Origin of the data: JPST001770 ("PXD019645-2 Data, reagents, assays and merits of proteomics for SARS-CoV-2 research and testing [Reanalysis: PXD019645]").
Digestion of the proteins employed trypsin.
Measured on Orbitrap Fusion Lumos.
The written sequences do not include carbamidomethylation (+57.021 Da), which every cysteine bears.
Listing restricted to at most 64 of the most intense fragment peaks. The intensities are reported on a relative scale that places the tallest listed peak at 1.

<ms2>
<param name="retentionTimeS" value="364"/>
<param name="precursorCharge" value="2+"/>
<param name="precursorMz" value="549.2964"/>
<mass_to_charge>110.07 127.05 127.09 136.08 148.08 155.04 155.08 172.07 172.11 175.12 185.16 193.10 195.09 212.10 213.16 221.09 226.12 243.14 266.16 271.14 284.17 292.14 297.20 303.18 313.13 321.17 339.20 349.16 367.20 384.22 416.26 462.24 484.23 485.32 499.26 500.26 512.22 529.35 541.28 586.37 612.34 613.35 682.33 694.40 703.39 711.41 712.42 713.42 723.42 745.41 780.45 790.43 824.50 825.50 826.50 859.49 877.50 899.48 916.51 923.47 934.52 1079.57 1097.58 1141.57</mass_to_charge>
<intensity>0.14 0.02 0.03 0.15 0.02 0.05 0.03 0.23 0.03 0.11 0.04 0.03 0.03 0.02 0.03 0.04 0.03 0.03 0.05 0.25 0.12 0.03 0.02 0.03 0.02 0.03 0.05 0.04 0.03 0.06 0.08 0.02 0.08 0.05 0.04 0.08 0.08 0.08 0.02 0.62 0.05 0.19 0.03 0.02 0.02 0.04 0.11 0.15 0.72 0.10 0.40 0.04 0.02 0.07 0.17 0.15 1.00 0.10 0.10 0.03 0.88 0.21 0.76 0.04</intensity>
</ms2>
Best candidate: YGPGHGLLQR
Certainty: 99%
Molecular formula: C49H76N16O13
Error: +0.4 ppm
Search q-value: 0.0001
Measured neutral mass: 1096.578 Da
Order not fixed by the main ion series: none
Annotation: 110.07 imm(H) | 127.09 int(GP-CO) | 136.08 imm(Y) | 155.08 int(GP) | 175.12 y(1) | 193.10 a(2) | 195.09 int(GH) | 212.10 int(GPG) | 221.09 b(2) | 292.14 int(PGH) | 303.18 y(2) | 349.16 int(GPGH) | 416.26 y(3) | 462.24 b(9) 2+ | 484.23 a(5) | 512.22 b(5) | 529.35 y(4) | 586.37 y(5) | 682.33 b(7) | 723.42 y(6) | 780.45 y(7) | 877.50 y(8) | 923.47 b(9) | 934.52 y(9) | 1097.58 precursor